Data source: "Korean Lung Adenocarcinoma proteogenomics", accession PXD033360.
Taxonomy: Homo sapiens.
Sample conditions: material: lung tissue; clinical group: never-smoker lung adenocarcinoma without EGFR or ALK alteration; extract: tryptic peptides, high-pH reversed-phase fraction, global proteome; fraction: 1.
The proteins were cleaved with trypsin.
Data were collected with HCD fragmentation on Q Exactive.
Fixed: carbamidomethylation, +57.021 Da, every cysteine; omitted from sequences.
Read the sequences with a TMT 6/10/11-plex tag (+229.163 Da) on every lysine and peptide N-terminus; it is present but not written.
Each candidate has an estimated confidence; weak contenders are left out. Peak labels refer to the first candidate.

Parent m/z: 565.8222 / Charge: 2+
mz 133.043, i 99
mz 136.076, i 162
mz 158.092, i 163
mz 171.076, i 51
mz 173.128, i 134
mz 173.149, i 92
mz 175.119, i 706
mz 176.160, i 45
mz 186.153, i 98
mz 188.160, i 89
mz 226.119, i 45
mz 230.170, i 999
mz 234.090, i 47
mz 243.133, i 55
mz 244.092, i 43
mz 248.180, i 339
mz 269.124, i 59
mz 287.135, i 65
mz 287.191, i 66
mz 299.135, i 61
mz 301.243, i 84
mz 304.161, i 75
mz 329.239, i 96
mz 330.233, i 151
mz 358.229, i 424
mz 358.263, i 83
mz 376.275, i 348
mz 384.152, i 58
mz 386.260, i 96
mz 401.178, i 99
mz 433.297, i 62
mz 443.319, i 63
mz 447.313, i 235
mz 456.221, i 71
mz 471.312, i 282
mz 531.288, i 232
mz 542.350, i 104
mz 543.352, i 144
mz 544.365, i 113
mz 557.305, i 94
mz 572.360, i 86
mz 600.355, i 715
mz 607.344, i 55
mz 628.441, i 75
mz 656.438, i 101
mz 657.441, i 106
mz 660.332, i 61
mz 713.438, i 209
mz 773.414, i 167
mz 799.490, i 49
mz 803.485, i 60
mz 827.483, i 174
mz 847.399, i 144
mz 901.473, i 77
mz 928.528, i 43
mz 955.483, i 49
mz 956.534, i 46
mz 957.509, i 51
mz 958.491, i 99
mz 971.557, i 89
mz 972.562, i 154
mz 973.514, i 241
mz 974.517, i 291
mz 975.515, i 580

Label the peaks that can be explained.
158.092	y1-NH3
175.119	y1
230.170	tag ion
287.135	y2-NH3
304.161	y2
330.233	a1
358.229	b1
401.178	y3-NH3
443.319	a2
471.312	b2
531.288	y4
557.305	precursor-NH3++
572.360	a3
600.355	b3
660.332	y5
713.438	b4
773.414	y6
799.490	a5
827.483	b5

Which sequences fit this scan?
QLELNER (99%)

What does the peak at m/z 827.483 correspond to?
The signal at m/z 827.483 corresponds to b5, namely the first 5 residues (QLELN), charge 1+.

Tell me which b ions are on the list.
b1, b2, b3, b4 and b5.

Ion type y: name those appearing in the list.
y1, y2, y4, y5 and y6.